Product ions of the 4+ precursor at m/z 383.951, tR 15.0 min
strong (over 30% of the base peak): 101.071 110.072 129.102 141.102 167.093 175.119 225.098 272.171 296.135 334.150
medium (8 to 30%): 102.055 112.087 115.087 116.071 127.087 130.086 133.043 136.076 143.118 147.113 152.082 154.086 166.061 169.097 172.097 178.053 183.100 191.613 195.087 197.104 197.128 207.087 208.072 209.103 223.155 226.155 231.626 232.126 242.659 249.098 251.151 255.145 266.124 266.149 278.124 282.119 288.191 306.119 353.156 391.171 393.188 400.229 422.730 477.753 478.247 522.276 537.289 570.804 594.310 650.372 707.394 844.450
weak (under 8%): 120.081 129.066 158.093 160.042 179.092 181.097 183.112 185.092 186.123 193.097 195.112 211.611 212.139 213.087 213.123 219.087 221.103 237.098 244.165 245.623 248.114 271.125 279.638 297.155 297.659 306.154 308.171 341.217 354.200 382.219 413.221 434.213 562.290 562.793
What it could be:
1. SHAPPAQHIH(cam)QPR (probable, 90%)
Modified residues: carbamidomethylation on H10
Elemental formula: C66H101N25O18
Intensity explained: 42%
Bond coverage: 10 of 12
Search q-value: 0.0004
Order not fixed by the main ion series: S1-H2, A6-Q7
Marked peaks: 110.072 = imm(H), 175.119 = y1, 225.098 = b2, 272.171 = y2, 296.135 = b3, 101.071 = imm(Q), 400.229 = y3, 393.188 = b4, 594.310 = y4, 478.247 = y7-NH3++, 570.804 = y9++, 422.730 = y6++, 707.394 = y5, 197.104 = a2, 278.124 = b3-H2O, 112.087 = imm(R-NH3), 266.149 = APP internal, 844.450 = y6, 522.276 = y8++, 255.145 = y2-NH3, 207.087 = b2-H2O, 297.659 = y4++, 413.221 = y10+++, 354.200 = y5++, 245.623 = b5++, 562.793 = y9-NH3++ isotope, 434.213 = PAQH internal, 562.290 = y9-NH3++, 382.219 = y3-H2O, 306.154 = HAP internal, 297.155 = PAQ internal, 158.093 = y1-NH3

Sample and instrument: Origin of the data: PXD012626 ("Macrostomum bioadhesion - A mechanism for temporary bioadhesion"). Biological source: Macrostomum lignano. Sample conditions: strain: DV1; material: adhesive footprints. Cleaved with trypsin. The fragmentation method was HCD, and the measurements were made on Q Exactive.